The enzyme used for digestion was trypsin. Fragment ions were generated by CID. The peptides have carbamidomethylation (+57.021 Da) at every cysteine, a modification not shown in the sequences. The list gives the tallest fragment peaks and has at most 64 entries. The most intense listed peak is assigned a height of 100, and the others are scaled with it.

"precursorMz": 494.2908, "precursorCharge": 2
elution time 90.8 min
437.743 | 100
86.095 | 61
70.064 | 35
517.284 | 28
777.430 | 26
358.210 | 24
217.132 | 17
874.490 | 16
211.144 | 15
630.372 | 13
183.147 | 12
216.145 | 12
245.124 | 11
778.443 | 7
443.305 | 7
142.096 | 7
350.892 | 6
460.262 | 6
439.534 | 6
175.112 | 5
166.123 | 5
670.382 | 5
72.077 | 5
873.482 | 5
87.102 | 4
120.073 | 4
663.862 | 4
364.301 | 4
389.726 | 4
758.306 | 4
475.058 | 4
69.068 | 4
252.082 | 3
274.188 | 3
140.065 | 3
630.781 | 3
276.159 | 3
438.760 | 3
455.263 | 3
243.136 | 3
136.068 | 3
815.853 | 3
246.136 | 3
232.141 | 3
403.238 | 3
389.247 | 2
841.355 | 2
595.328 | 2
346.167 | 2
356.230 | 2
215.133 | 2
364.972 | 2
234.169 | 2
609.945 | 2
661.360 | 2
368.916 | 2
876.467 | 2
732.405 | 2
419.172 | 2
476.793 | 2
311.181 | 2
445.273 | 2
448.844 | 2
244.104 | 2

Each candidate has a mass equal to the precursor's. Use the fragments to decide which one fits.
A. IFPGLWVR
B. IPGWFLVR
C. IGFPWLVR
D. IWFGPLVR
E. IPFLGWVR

Answer: E

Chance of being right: 99%
Explained peaks:
- y2, 274.19
- y3, 460.26
- y4, 517.28
- y5, 630.37
- y6, 777.43
- y7, 874.49
- y7++, 437.74
- b2, 211.14
- b3, 358.21
- a2, 183.15
- imm(P), 70.06
- imm(V), 72.08
- imm(L/I), 86.10